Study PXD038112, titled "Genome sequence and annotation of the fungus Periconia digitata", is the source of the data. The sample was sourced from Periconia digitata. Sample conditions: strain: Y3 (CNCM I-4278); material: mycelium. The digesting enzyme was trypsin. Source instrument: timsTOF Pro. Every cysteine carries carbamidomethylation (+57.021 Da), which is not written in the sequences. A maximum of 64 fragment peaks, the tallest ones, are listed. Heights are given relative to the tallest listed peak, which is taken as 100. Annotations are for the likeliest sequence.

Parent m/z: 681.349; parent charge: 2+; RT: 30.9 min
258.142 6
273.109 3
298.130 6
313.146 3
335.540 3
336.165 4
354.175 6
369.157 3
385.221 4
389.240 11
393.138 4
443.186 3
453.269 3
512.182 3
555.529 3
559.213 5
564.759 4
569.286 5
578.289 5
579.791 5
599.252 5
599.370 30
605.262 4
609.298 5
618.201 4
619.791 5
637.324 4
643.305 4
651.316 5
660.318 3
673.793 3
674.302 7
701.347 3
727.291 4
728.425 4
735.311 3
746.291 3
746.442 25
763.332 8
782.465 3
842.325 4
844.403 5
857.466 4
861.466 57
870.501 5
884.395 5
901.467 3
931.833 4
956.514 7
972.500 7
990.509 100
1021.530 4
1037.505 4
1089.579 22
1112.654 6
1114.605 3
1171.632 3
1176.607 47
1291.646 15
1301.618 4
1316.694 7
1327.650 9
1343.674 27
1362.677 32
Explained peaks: y2-18 258.142, b4-18 354.175, y3 389.240, int PILE 453.269, y5 599.370, y11-17^2 637.324, y6-18 728.425, b7-17 746.291, y6 746.442, b7 763.332, y7 861.466, y8-18 972.500, y8 990.509, y9 1089.579, y10 1176.607
Best match: ANSVEDFPILEK, probability 0.99
Modifications: none
Molecular formula: C61H96N14O21
Calculated mass: 1360.6874 Da
Matched intensity: 55%
Bonds covered: 7 of 11
From protein: COP9 signalosome complex subunit 4 (PDIGIT_LOCUS2306, A0A9W4XLB5)
Location: 255-266
Protein's organism: Periconia digitata
Observed mass: 1360.683 Da
Residues the ladder does not order: A1-N2, P8-I9, L10-K12